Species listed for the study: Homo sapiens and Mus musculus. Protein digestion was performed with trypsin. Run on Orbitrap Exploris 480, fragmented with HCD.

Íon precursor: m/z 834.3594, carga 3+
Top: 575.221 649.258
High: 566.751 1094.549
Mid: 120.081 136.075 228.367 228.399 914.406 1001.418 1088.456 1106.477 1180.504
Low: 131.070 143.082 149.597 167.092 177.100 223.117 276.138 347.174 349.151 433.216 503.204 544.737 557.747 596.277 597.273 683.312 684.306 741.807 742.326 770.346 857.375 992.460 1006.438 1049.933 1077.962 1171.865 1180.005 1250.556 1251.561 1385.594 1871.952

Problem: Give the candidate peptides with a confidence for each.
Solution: AAFGGSGGRGSSSGGGYSSGSSSYGSGGR
Est. probability: 99%

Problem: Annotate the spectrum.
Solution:
imm(F) 120.081
imm(Y) 136.075
b2 143.082
internal-AFG 276.138
b4 347.174
internal-FGGS 349.151
y5 433.216
y12^2 544.737
y6 596.277
b15^2 597.273
y7 683.312
b18-17^2 742.326
y8 770.346
y9 857.375
y10 914.406
b12 992.460
y11 1001.418
y25^2 1077.962
y12 1088.456
y26^2 1106.477
y27^2 1180.005
b16 1250.556
b16 isotope 1251.561

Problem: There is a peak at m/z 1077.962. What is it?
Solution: Ion y25^2 is the peak at m/z 1077.962: the last 25 residues (GSGGRGSSSGGGYSSGSSSYGSGGR), charge 2+.

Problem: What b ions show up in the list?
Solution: b2, b4, b12, b15 and b16.